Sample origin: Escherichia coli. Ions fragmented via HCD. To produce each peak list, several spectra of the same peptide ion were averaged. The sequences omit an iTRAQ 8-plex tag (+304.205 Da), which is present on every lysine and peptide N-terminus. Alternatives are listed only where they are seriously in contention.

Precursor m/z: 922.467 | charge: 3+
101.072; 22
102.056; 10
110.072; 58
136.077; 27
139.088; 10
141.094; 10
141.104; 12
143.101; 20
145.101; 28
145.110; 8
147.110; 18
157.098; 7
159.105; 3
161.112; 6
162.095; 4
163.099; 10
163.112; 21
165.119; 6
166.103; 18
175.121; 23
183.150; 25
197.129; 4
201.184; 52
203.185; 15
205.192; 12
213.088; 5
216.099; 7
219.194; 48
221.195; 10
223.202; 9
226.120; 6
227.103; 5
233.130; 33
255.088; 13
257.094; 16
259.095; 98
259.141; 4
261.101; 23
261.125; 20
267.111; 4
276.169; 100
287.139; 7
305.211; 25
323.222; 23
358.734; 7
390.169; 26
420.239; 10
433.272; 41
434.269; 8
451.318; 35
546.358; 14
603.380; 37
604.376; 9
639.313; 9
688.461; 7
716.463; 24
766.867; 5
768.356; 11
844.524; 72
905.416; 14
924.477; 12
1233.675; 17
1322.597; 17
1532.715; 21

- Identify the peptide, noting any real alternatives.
  QLGLQPYEPISQAMHEFTDTR
Estimated confidence: almost certain

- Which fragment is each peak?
  y1 +R 175.121, y2 +T 276.169, y5 +FTD 639.313, y6 +E 768.356, y7 +H 905.416, y11 1322.597, y13 +PI 1532.715, y13(2+) 766.867, b1 +Q 433.272, b2 +L 546.358, b3 +G 603.380, b4 +L 716.463, b5 +Q 844.524, b8 +PYE 1233.675, y2-17 259.141, a4 688.461, int SQA 287.139, int PYE 390.169, immonium Q 101.072, immonium E 102.056, immonium H 110.072, immonium Y 136.077, cleaved tag 305.211, b1 iso1 434.269, b3 iso1 604.376

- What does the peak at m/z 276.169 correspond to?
  m/z: 276.169 | Ion: y2 | Description: the last 2 residues (TR), charge 1+

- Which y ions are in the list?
  y1, y2, y5, y6, y7, y11 and y13.